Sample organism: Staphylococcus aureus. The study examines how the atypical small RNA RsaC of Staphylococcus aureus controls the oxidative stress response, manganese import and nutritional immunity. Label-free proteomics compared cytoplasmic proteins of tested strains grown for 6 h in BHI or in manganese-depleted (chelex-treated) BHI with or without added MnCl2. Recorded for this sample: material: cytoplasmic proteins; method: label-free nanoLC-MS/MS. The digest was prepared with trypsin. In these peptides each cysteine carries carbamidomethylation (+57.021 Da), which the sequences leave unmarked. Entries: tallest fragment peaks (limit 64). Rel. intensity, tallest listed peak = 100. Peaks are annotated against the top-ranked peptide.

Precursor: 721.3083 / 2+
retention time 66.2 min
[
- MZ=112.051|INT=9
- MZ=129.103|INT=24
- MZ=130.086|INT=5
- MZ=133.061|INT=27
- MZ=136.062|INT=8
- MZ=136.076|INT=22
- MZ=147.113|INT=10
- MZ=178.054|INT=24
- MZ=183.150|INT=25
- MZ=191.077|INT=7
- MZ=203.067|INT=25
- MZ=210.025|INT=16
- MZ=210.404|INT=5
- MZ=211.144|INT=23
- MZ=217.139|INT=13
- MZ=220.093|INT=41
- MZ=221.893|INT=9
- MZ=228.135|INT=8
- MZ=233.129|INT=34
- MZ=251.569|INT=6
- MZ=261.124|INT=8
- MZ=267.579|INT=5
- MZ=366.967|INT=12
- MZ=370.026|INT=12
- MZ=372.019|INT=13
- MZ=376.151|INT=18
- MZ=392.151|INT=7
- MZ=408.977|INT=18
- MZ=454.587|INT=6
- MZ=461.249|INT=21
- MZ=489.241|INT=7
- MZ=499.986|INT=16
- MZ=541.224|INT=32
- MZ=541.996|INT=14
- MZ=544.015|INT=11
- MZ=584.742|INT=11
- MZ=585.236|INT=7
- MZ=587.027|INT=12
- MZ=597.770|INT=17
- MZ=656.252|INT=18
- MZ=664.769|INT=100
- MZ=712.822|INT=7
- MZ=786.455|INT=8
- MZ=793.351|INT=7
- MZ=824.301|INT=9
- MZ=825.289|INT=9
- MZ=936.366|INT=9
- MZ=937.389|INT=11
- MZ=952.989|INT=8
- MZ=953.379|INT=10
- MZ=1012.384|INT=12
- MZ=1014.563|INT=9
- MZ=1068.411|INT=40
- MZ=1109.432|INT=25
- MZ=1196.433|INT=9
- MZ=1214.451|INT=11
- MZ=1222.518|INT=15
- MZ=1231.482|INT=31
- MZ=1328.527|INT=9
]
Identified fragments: 133.061 [y1], 220.093 [y2], 793.351 [y7], 953.379 [y8], 1068.411 [y9], 1231.482 [y10], 1328.527 [y11], 664.769 [y11++], 211.144 [b2], 489.241 [b4], 937.389 [b7], 1109.432 [b9], 1222.518 [b10], 203.067 [y2-NH3], 936.366 [y8-NH3], 1214.451 [y10-NH3], 656.252 [y11-NH3++], 183.150 [a2], 233.129 [internal-PY-CO], 261.124 [internal-PY], 376.151 [internal-PYD], 136.076 [imm Y]
Proposed peptides:
1. IPYDCCKDGISN (0.99)
PTMs: only the fixed ones; Molecular formula: C59H92N16O22S2; Explained intensity: 55%; Precursor neutral mass: 1440.602 Da; Specificity: one end was not made by the enzyme